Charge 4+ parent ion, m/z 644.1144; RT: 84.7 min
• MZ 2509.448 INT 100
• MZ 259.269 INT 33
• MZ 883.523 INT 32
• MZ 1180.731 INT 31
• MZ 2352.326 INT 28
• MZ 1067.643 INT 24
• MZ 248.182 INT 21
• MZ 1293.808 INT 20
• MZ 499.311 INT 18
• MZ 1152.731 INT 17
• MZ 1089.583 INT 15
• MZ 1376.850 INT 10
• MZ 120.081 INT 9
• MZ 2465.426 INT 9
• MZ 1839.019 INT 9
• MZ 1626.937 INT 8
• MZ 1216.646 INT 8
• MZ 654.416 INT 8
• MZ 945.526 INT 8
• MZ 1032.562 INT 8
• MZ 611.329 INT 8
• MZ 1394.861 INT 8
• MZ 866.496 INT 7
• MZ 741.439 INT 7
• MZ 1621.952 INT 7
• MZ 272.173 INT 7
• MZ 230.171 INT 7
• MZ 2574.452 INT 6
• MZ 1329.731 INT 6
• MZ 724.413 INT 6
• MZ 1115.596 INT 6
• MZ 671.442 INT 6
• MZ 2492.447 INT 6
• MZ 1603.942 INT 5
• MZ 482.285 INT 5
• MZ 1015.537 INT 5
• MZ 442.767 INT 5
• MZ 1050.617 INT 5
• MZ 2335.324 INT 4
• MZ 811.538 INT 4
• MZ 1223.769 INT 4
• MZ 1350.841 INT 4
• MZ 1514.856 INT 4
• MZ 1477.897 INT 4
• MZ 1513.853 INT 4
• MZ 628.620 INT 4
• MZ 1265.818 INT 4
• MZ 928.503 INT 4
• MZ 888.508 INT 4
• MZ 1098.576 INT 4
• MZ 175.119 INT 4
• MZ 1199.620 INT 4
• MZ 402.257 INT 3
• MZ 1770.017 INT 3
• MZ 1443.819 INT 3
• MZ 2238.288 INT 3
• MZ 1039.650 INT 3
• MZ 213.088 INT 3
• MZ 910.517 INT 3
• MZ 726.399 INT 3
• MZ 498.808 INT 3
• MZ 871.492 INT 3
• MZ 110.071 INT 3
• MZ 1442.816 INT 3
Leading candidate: (tmt)-ATLRPDLAILTM(ox)SGFLEARPR [0.99]
Elemental formula: C111[13C]4H194N31[15N]O32S; Precursor error: -3.0 ppm; Share of listed intensity explained: 56%; Bond coverage: 15 of 20; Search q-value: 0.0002; Protein: Transcriptional repressor CcpN (ccpN, O34994); Position in protein: 37-57; Organism: Bacillus subtilis; Precursor neutral mass: 2572.428 Da
Interpreted peaks: y1+ 175.119; y2+ 272.173; y4+ 499.311; y6+ 741.439; y7+ 888.508; y8+ 945.526; y9+ 1032.562; b2+ 402.257; b4+ 671.442; b6+ 883.523; b7++ 498.808; b8+ 1067.643; b9+ 1180.731; b10+ 1293.808; b11+ 1394.861; y4-NH3+ 482.285; y5-NH3+ 611.329; y6-NH3+ 724.413; y8-NH3+ 928.503; y9-NH3+ 1015.537; y10-CH4SO+ 1115.596; y11-CH4SO+ 1216.646; y12-CH4SO+ 1329.731; y13-CH4SO+ 1442.816; y14-CH4SO+ 1513.853; y15-CH4SO+ 1626.937; y17-CH4SO+ 1839.019; b4-NH3+ 654.416; b6-NH3+ 866.496; b8-NH3+ 1050.617; b11-H2O+ 1376.850; b12-CH4SO+ 1477.897; b14-CH4SO+ 1621.952; b19-CH4SO+ 2238.288; a8+ 1039.650; a9+ 1152.731; a10+ 1265.818; internal-PD 213.088; imm. F 120.081; cleaved tag 230.171; y13-CH4SO+ 13C 1443.819; y14-CH4SO+ 13C 1514.856

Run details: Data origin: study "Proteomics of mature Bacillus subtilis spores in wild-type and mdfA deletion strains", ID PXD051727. Material from Bacillus subtilis PY79 was analysed. Sample details: strain: PY79; material: mature spores; extract: high pH reversed-phase peptide fraction; fraction: 8. Peptides were generated by digestion with trypsin. Spectra were acquired on Orbitrap Fusion.